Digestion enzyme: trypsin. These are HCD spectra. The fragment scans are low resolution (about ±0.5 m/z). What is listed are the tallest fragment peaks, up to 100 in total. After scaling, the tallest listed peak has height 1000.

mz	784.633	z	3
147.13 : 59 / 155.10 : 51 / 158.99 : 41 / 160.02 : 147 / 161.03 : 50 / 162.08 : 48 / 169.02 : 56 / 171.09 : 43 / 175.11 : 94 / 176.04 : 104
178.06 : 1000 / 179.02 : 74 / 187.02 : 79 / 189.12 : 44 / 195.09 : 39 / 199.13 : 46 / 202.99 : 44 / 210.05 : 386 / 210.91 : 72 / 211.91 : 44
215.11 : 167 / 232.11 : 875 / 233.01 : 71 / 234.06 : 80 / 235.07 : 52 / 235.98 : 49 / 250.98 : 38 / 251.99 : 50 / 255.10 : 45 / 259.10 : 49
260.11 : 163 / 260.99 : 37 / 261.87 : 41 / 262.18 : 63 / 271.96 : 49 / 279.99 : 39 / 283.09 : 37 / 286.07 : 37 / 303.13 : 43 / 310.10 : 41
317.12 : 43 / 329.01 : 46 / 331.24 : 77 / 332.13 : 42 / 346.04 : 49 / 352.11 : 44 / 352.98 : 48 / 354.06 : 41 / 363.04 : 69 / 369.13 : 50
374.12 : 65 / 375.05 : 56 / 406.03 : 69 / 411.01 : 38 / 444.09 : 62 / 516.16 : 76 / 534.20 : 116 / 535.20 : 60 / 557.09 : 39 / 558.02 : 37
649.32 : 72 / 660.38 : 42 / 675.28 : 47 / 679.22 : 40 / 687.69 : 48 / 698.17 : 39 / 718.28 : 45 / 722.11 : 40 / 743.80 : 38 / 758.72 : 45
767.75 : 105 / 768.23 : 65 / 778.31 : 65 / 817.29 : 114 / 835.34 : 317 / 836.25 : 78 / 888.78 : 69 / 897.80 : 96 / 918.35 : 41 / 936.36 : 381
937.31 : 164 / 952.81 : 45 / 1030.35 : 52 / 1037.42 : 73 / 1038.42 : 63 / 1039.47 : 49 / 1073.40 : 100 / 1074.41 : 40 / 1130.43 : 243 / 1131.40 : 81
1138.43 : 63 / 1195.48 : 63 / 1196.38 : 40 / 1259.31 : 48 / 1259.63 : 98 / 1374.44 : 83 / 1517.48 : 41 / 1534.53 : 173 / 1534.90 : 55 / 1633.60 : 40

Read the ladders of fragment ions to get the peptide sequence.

The neutral mass calculated from the precursor m/z 784.633 and charge 3+ is 2350.877 Da.

y series, read from the C-terminus, starting from water plus a proton (19.018):
y1 175.11: +156.09 = R
y2 303.13: +128.02 = K/Q
y4 534.20: +231.07 = a gap that may be A + C(+57.02) (this step gives no order)
y5 649.32: +115.12 = D
y6 778.31: +128.99 = E
y7 835.34: +57.03 = G
y8 936.36: +101.02 = T
y9 1073.40: +137.04 = H
y10 1130.43: +57.03 = G
y11 1259.63: +129.20 = E
y12 1374.44: +114.81 = D
y13 1534.53: +160.09 = C(+57.02)
y14 1633.60: +99.07 = V
Whole peptide (MH+) minus the last y ion: 718.28 = a gap, left open

That gives [gap 718.28]VC[+57.0215]DEGHTGED[gap 231.07](K/Q)R; these steps do not settle the rest.

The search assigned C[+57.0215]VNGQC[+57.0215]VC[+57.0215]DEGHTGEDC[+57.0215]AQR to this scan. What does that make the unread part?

718.28 Da is C[+57.0215]VNGQC[+57.0215], whose residues add up to 718.253.
231.07 Da is C[+57.0215]A, whose residues add up to 231.068.
Its calculated mass is 2350.878 Da, and the precursor gives 2350.877.

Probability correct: 99%
Assigned peaks: 175.11 y1, 232.11 a2, 260.11 b2, 303.13 y2, 346.04 a3, 534.20 y4, 649.32 y5, 767.75 y13²⁺, 778.31 y6, 817.29 y14²⁺ or y7-H2O, 835.34 y7, 836.25 y7 iso1, 897.80 y15²⁺, 918.35 y8-H2O, 936.36 y8, 937.31 y8 iso1, 1073.40 y9, 1074.41 y9 iso1, 1130.43 y10, 1131.40 y10 iso1, 1259.63 y11, 1374.44 y12, 1534.53 y13, 1633.60 y14